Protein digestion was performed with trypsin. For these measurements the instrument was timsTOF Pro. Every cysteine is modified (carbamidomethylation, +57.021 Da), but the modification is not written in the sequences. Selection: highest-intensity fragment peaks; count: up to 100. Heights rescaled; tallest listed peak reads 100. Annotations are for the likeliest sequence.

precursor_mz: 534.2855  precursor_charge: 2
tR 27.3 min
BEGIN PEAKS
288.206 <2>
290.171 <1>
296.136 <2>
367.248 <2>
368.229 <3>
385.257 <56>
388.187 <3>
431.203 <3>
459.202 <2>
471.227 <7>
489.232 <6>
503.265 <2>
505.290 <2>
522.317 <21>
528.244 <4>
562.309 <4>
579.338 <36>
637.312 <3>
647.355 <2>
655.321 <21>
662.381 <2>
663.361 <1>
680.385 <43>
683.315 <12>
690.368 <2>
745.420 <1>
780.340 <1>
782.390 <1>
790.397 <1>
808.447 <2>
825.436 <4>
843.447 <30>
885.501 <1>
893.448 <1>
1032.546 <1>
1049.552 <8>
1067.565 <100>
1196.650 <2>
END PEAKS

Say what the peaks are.
288.206 y(2)
385.257 y(3)
522.317 y(4)
579.338 y(5)
290.171 y(5)++
680.385 y(6)
843.447 y(7)
388.187 b(3)
489.232 b(4)
683.315 b(6)
893.448 b(8)
367.248 y(3)-H2O
368.229 y(3)-NH3
505.290 y(4)-NH3
562.309 y(5)-NH3
662.381 y(6)-H2O
663.361 y(6)-NH3
825.436 y(7)-H2O
471.227 b(4)-H2O
528.244 b(5)-H2O
655.321 a(6)
1067.565 p
296.136 int. TGH
459.202 int. YTGH

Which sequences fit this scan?
1) (-17.03)-QIYTGHPLR | 0.99

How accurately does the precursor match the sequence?
m/z (calc) = 534.2853; error = +0.4 ppm.

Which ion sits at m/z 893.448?
At m/z 893.448 the ion is b(8), which denotes the first 8 residues (QIYTGHPL), charge 1+.

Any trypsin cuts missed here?
The peptide contains none.